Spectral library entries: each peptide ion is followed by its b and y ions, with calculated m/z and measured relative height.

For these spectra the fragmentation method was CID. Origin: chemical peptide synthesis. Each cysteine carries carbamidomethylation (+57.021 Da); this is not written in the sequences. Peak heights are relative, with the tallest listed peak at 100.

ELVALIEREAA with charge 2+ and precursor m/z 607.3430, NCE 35
243.13 <2%> = b2
342.20 <3%> = b3
401.23 <1%> = y7 2+
413.24 <4%> = b4
436.75 <2%> = y8 2+
446.24 <6%> = y4
462.78 <3%> = b8 2+
486.28 <6%> = y9 2+
526.32 <13%> = b5
527.30 <47%> = b9 2+
542.82 <4%> = y10 2+
562.82 <100%> = b10 2+
575.28 <18%> = y5
639.41 <10%> = b6
688.36 <17%> = y6
768.45 <3%> = b7
801.45 <8%> = y7
872.48 <8%> = y8
924.55 <6%> = b8
971.55 <3%> = y9
1053.59 <11%> = b9
1124.63 <2%> = b10

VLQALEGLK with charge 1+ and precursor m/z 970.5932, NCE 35
317.22 <20%> = y3
341.22 <25%> = b3
412.26 <23%> = b4
446.26 <43%> = y4
525.34 <26%> = b5
559.34 <51%> = y5
630.38 <59%> = y6
654.38 <34%> = b6
711.40 <100%> = b7
758.44 <27%> = y7
824.49 <79%> = b8
871.52 <14%> = y8

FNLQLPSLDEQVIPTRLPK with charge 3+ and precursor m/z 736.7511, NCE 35
262.12 <6%> = b2
356.23 <1%> = y6 2+
357.25 <2%> = y3
375.20 <5%> = b3
503.26 <3%> = b4
614.40 <1%> = y5
616.35 <10%> = b5
648.37 <2%> = y11 2+
704.91 <3%> = y12 2+
711.45 <5%> = y6
713.40 <3%> = b6
796.95 <100%> = y14 2+
853.50 <50%> = y15 2+
917.53 <38%> = y16 2+
974.07 <45%> = y17 2+
983.04 <2%> = b17 2+
1031.57 <3%> = b18 2+

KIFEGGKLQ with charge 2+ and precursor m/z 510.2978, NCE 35
147.08 <1%> = y1
242.19 <9%> = b2
260.16 <7%> = y2
388.26 <4%> = y3
389.25 <8%> = b3
437.26 <14%> = b8 2+
445.28 <12%> = y4
446.25 <6%> = y8 2+
502.30 <100%> = y5
518.30 <4%> = b4
631.34 <14%> = y6
632.34 <14%> = b6
760.44 <14%> = b7
778.41 <78%> = y7
873.52 <16%> = b8
891.49 <32%> = y8